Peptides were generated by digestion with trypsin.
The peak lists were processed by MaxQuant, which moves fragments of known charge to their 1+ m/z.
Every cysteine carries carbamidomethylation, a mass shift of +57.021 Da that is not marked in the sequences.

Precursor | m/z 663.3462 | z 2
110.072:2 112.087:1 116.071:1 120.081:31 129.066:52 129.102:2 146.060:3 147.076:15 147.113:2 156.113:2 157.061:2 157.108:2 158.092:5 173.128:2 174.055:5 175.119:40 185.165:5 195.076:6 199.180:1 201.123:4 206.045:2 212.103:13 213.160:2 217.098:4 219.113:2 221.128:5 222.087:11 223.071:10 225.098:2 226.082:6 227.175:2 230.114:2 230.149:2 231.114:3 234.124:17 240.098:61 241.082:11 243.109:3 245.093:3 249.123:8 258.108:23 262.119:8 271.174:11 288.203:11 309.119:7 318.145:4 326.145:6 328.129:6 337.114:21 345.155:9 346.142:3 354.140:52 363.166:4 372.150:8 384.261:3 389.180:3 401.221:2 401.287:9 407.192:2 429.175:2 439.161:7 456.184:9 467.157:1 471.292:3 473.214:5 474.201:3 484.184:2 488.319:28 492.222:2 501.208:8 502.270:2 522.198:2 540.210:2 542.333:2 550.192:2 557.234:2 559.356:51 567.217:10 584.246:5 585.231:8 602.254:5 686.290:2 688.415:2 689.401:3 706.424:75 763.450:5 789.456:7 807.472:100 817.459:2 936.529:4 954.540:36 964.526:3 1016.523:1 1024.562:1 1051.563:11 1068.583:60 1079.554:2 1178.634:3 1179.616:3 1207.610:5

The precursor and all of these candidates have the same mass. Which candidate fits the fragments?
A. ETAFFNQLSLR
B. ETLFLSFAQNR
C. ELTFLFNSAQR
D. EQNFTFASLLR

Final answer: D, EQNFTFASLLR. The matched b and y ions number 4 for A, 1 for B, 1 for C and 11 for D.

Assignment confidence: 99%
Peak annotations: 807.472 y_7 | 706.424 y_6 | 240.098 b_2-18 | 1068.583 y_9 | 354.140 b_3-18 | 559.356 y_5 | 175.119 y_1 | 954.540 y_8 | 120.081 immonium F | 488.319 y_4 | 258.108 b_2 | 234.124 internal NF-28 | 271.174 y_2-17 | 241.082 b_2-17 | 288.203 y_2 | 1051.563 y_9-17 | 401.287 y_3 | 345.155 internal NFT-18 | 372.150 b_3 | 262.119 internal NF | 501.208 b_4-18 | 249.123 internal FT | 789.456 y_7-18 | 158.092 y_1-17 | 221.128 internal FT-28 | 602.254 b_5-18 | 936.529 y_8-18 | 363.166 internal NFT | 201.123 internal SL | 471.292 y_4-17 | 1179.616 y_10-17 | 689.401 y_6-17 | 384.261 y_3-17 | 231.114 internal FT-18 | 1178.634 y_10-18 | 243.109 internal QN | 542.333 y_5-17 | 230.114 a_2 | 407.192 internal TFAS | 173.128 internal SL-28 | 219.113 internal FA | 157.108 y_1-18 | 227.175 internal LL | 688.415 y_6-18 | 199.180 internal LL-28 | 112.087 immonium R-17